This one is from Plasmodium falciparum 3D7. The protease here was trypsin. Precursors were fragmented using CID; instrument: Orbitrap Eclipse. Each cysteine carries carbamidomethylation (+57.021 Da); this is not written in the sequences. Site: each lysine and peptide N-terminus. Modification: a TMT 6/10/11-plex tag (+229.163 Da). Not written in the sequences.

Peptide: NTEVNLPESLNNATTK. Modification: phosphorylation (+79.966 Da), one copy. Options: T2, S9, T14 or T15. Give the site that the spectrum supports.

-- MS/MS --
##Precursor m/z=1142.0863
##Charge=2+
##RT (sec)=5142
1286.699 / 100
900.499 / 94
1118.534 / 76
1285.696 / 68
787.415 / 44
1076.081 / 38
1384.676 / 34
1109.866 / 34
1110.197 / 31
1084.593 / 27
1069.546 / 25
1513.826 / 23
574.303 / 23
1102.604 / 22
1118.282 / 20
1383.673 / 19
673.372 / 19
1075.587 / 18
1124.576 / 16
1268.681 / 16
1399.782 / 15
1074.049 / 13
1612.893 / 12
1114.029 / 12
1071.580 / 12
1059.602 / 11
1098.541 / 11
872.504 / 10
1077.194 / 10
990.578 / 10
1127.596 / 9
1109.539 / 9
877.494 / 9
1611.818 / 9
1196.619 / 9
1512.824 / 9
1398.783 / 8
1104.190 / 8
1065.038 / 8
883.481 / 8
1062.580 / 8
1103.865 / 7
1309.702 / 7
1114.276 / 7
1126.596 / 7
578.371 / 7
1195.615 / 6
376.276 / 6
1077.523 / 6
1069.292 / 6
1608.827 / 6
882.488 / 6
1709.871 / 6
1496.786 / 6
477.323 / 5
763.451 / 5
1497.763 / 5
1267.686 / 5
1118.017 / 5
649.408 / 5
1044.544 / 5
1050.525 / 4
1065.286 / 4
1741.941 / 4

The site turns out to be S9: NTEVNLPES[Phospho]LNNATTK. Putting the modification on S9 matches y3 at 578.371, y6 at 877.494 and y7 at 990.578; putting it on T14 does not. S9, not T15, is consistent with y3 at 578.371, y6 at 877.494 and y7 at 990.578. Compatible with b3 at 574.303, b5 at 787.415 and b6 at 900.499: S9. Not compatible: T2.

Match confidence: 99%
Interpreted peaks: y1 +K = 376.276, y2 +T = 477.323, y3 +T = 578.371, y4 +A = 649.408, y5 +N = 763.451, y6 +N = 877.494, y7 +L = 990.578, y10 +PES[Phospho] = 1383.673, y13 +VNL = 1709.871, b3 +NTE = 574.303, b4 +V = 673.372, b5 +N = 787.415, b6 +L = 900.499, b8 +PE = 1126.596, y8-H3PO4 = 1059.602, y10-H3PO4 = 1285.696, y11-H3PO4 = 1398.783, y12-H3PO4 = 1512.824, b6-H2O = 882.488, b9-H3PO4 = 1195.615, a6 = 872.504, b9-H3PO4 isotope = 1196.619, y10-H3PO4 isotope = 1286.699